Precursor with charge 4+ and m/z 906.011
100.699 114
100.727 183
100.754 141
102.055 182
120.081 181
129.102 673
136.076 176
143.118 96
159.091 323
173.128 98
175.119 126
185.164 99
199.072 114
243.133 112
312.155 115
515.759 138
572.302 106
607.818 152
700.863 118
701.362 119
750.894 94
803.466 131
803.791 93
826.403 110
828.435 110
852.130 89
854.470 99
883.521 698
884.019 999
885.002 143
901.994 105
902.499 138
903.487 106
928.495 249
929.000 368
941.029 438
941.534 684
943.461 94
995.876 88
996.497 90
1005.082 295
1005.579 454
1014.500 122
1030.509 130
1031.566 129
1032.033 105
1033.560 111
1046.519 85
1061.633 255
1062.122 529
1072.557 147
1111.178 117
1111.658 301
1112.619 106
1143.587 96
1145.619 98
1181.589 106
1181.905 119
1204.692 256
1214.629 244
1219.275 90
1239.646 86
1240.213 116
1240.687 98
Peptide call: SRGQSLAQMALAWVLKDPVVTTALIGASRPSQIR (probable)
Mods: none
Calculated monoisotopic mass: 3619.9985 Da
Intensity explained: 50%
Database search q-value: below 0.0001
Measured neutral mass: 3620.015 Da
Stretches of unproven order: S1-Q8, M9-A10, P18-I33
Marked peaks: 175.119 y1; 883.521 y17++; 941.029 y18++; 1005.082 y19++; 1061.633 y20++; 828.435 b8; 1030.509 b10; 515.759 b10++; 1143.587 b11; 572.302 b11++; 1214.629 b12; 607.818 b12++; 700.863 b13++; 928.495 b17++; 312.155 int(DPV); 159.091 imm(W); 701.362 b13++ isotope; 884.019 y17++ isotope; 929.000 b17++ isotope; 941.534 y18++ isotope; 1005.579 y19++ isotope

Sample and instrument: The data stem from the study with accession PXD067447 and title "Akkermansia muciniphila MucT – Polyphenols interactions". The biological source of the sample is Akkermansia muciniphila ATCC BAA-835. The sample: strain: MucT (ATCC BAA-835); material: cells; medium: basal medium; treatment: vehicle control; time: 21 h. The enzyme used for digestion was trypsin. Fragmentation was carried out by HCD, with Orbitrap Exploris 480 as the instrument.